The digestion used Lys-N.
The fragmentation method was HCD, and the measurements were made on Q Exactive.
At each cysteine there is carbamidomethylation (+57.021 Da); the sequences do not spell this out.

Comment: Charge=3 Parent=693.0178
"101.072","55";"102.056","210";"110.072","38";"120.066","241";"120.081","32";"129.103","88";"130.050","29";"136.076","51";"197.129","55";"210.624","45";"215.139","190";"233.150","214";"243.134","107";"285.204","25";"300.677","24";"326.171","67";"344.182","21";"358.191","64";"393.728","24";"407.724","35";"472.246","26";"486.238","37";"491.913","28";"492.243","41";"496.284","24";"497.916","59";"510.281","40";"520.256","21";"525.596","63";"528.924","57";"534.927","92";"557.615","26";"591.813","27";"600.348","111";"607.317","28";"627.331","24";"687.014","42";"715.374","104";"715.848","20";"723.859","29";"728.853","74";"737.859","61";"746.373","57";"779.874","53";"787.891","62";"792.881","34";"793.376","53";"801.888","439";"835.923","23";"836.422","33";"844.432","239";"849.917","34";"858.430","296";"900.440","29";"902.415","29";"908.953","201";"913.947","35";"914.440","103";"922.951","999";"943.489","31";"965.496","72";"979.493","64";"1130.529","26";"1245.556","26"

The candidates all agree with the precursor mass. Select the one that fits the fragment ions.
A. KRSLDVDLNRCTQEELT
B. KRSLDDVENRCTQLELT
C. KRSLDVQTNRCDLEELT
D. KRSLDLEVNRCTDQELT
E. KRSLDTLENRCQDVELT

B, namely KRSLDDVENRCTQLELT.

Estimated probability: 0.99
Peak labels:
* 922.951 = b15++
* 801.888 = b13++
* 858.430 = b14++
* 120.066 = y1
* 233.150 = y2
* 102.056 = y1-H2O
* 215.139 = y2-H2O
* 600.348 = b5
* 243.134 = int. LE
* 715.374 = b6
* 914.440 = b15-NH3++
* 728.853 = b12-H2O++
* 358.191 = b6++
* 979.493 = b16++
* 737.859 = b12++
* 101.072 = imm. Q
* 793.376 = b13-NH3++
* 687.014 = precursor-H2O+++
* 407.724 = b7++
* 913.947 = b15-H2O++
* 849.917 = b14-NH3++
* 792.881 = b13-H2O++
* 943.489 = b8
* 607.317 = b10++
* 472.246 = b8++
* 285.204 = b2
* 300.677 = b5++
* 344.182 = y3-H2O